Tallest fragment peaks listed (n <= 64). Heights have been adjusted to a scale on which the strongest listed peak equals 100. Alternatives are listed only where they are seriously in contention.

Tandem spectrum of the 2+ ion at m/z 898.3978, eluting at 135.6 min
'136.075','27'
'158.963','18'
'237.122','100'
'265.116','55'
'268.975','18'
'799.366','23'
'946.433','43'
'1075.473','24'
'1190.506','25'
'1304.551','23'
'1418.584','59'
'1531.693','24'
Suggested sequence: TYLNNDEFSNEFFR
Confidence: secure, 99%
Could also be: none
Mods: none | Explained intensity: 86% | Bond coverage: 7 of 13 | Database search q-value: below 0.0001 | Protein: Ataxin-10 homolog (CTR86, P25355) | Organism: Saccharomyces cerevisiae | Neutral mass: 1794.781 Da | Order taken from the database: T1-Y2, S9-R14
Peak annotations:
136.075: imm Y
237.122: a2
265.116: b2
799.366: y6
946.433: y7
1075.473: y8
1190.506: y9
1304.551: y10
1418.584: y11

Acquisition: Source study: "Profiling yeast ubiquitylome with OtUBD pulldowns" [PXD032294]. The sample was obtained from Saccharomyces cerevisiae. Sample details: material: whole cell lysate, affinity pulldown eluate; medium: YPD; time: mid-exponential phase. Cleavage enzyme: trypsin. These spectra were measured on Q Exactive.